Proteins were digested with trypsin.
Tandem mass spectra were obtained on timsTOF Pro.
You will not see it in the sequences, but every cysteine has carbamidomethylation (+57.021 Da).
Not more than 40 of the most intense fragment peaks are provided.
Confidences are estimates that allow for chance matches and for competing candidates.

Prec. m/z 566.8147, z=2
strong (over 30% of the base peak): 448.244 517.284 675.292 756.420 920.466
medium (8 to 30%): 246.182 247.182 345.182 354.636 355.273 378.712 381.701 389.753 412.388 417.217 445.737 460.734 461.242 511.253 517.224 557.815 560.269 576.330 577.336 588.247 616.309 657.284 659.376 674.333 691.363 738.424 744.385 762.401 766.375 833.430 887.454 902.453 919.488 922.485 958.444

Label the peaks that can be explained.
ion	m/z
y2 +VK	246.182
y4 +SN[Deamidated]	448.244
y5 +K	576.330
y6 +D	691.363
y7 +A	762.401
y7++	381.701
y8 +A	833.430
y8++	417.217
y9 +S	920.466
y9++	460.734
y10++ +L	517.284
b9	887.454
y6-NH3	674.333
y7-H2O	744.385
y9-H2O	902.453
p-H2O++	557.815

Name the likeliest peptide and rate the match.
VLSAADKSN[Deamidated]VK
Confidence: 98%

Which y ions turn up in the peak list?
y2, y4, y5, y6, y7, y8, y9 and y10.

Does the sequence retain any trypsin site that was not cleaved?
Yes; the enzyme missed 1, after K7.

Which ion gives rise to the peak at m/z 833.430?
The identity of the m/z 833.430 peak is y8: the last 8 residues (AADKSNVK), charge 1+.